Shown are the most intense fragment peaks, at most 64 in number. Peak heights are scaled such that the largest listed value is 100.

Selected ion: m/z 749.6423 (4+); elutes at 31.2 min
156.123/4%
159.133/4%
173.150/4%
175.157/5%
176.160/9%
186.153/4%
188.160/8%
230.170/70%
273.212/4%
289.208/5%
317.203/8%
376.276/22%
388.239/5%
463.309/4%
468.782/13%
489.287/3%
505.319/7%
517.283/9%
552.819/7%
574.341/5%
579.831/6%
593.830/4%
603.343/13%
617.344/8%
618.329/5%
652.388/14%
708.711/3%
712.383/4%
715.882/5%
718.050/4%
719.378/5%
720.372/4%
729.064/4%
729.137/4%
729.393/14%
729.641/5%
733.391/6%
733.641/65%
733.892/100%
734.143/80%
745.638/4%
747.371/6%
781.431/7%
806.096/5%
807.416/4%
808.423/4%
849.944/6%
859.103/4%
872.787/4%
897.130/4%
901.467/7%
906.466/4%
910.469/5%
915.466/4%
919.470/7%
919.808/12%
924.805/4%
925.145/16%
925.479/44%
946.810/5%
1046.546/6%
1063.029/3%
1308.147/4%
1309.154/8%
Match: [TMT6plex]-SAETEK[TMT6plex]EM[Oxidation]ANM[Dioxidation]K[TMT6plex]EEFEK[TMT6plex]
Estimated confidence: probable, 90%
Modified residues: a TMT 6/10/11-plex tag on the N-terminus, a TMT 6/10/11-plex tag on K6, oxidation on M8, dioxidation on M11, a TMT 6/10/11-plex tag on K12 and a TMT 6/10/11-plex tag on K17; Formula: C116[13C]16H215N25[15N]4O44S2; Matched intensity: 60%; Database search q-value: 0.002; Protein match: Myosin-1 (Myh1, Q5SX40); Position in protein: 849-865; Observed mass: 2994.540 Da; Residues the ladder does not order: A9-N10, M11-K12
Peaks accounted for:
156.123/4% (?)
159.133/4% (?)
173.150/4% (?)
175.157/5% (?)
176.160/9% (?)
186.153/4% (?)
188.160/8% (?)
230.170/70% (intact tag)
273.212/4% (?)
289.208/5% (a(1))
317.203/8% (b(1))
376.276/22% (y(1))
388.239/5% (b(2))
463.309/4% (?)
468.782/13% (?)
489.287/3% (a(3))
505.319/7% (y(2))
517.283/9% (b(3))
552.819/7% (b(6)++)
574.341/5% (?)
579.831/6% (?)
593.830/4% (?)
603.343/13% (?)
617.344/8% (b(7)++)
618.329/5% (b(4))
652.388/14% (y(3))
708.711/3% (?)
712.383/4% (?)
715.882/5% (y(7)++)
718.050/4% (?)
719.378/5% (a(5))
720.372/4% (?)
729.064/4% (?)
729.137/4% (?)
729.393/14% (?)
729.641/5% (?)
733.391/6% (?)
733.641/65% (precursor-CH4SO++++)
733.892/100% (precursor-CH4SO++++ iso1)
734.143/80% (precursor-CH4SO++++ iso2)
745.638/4% (?)
747.371/6% (b(5))
781.431/7% (y(4))
806.096/5% (?)
807.416/4% (?)
808.423/4% (y(9)++)
849.944/6% (?)
859.103/4% (?)
872.787/4% (?)
897.130/4% (?)
901.467/7% (?)
906.466/4% (?)
910.469/5% (y(5))
915.466/4% (?)
919.470/7% (?)
919.808/12% (?)
924.805/4% (?)
925.145/16% (?)
925.479/44% (?)
946.810/5% (?)
1046.546/6% (?)
1063.029/3% (?)
1308.147/4% (?)
1309.154/8% (?)

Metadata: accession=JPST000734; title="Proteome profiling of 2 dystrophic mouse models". Sample from Mus musculus. Sample details: strain: C57BL/6 background; material: tibialis anterior muscle; health: mixed: healthy and Duchenne muscular dystrophy models; time: 16 weeks of age; multiplexed genotypes: wild type, mdx, mdx52 (3 mice each); fraction: IEF fraction 53. Digestion protease: trypsin. For these measurements the instrument was Q Exactive and fragmentation was done by HCD.